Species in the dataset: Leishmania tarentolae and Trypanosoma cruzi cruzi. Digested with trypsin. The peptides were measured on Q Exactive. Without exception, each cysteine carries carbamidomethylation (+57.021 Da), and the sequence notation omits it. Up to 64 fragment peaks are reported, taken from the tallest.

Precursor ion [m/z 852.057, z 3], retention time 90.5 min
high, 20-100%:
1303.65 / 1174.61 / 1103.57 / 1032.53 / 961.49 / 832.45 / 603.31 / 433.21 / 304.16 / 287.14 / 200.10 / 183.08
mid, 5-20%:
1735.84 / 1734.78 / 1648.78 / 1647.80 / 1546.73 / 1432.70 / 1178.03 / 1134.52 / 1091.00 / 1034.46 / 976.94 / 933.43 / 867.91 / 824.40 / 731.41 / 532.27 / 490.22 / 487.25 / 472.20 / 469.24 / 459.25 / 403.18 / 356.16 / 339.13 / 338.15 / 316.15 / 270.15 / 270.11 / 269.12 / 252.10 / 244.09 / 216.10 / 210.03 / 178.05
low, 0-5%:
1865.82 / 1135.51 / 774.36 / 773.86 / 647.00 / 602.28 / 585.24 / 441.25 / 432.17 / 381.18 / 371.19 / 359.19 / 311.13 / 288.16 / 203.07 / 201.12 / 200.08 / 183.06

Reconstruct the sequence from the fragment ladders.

The precursor has m/z 852.057 and charge 3+, which gives a neutral mass of 2553.149 Da.

Series: y; read from: C-terminus; start: water plus a proton (19.018):
y2 304.16: +285.14 = maybe E + R, or V + W; order not shown
y3 433.21: +129.05 = E
y4 532.27: +99.06 = V
y5 603.31: +71.04 = A
y6 731.41: +128.10 = K
y7 832.45: +101.04 = T
y8 961.49: +129.04 = E
y9 1032.53: +71.04 = A
y10 1103.57: +71.04 = A
y11 1174.61: +71.04 = A
y12 1303.65: +129.04 = E
y13 1432.70: +129.05 = E
y14 1546.73: +114.03 = N
y15 1647.80: +101.07 = T
Remainder from the last y ion to MH+: 906.36 = residues not identified by this step

From a start of one proton (1.007), the b ions read from the N-terminal end:
b2 200.10: +199.09 = maybe A + Q; order not shown
b3 287.14: +87.04 = S
b5 487.25: +200.11 = maybe L/I + S, or T + V; order not shown
b6 602.28: +115.03 = D

From b 602.28, y 1647.80 and the neutral mass: 305.08 = residues not identified by this step

These singly charged ions give only part of the sequence: <gap 199.09>S<gap 200.11>D<gap 305.08>TNEEAAAETKAVE<gap 285.14>.

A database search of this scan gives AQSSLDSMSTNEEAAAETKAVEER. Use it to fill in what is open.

Gap 199.09 -> AQ (199.096)
Gap 200.11 -> SL (200.116)
Gap 305.08 -> SMS (305.105)
Gap 285.14 -> ER (285.144)
Total: 2553.150 Da calculated, 2553.149 Da from the precursor.

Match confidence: 99%
Marked peaks: 304.16 (y2); 433.21 (y3); 532.27 (y4); 603.31 (y5); 731.41 (y6); 832.45 (y7); 961.49 (y8); 1032.53 (y9); 1103.57 (y10); 1174.61 (y11); 1303.65 (y12); 1432.70 (y13); 1546.73 (y14); 773.86 (y14(2+)); 1647.80 (y15); 824.40 (y15(2+)); 867.91 (y16(2+)); 933.43 (y17(2+)); 976.94 (y18(2+)); 1034.46 (y19(2+)); 1091.00 (y20(2+)); 1134.52 (y21(2+)); 1178.03 (y22(2+)); 200.10 (b2); 287.14 (b3); 487.25 (b5); 602.28 (b6); 183.08 (b2-NH3); 269.12 (b3-H2O); 270.11 (b3-NH3); 356.16 (b4-H2O); 469.24 (b5-H2O); 585.24 (b6-NH3); 459.25 (a5); 201.12 (int. SL); 203.07 (int. DS); 216.10 (int. QS); 244.09 (int. NE); 270.15 (int. SSL-H2O); 288.16 (int. SSL); 316.15 (int. SLD); 359.19 (int. ETK); 403.18 (int. SSLD); 432.17 (int. STNE); 774.36 (y14(2+)+i)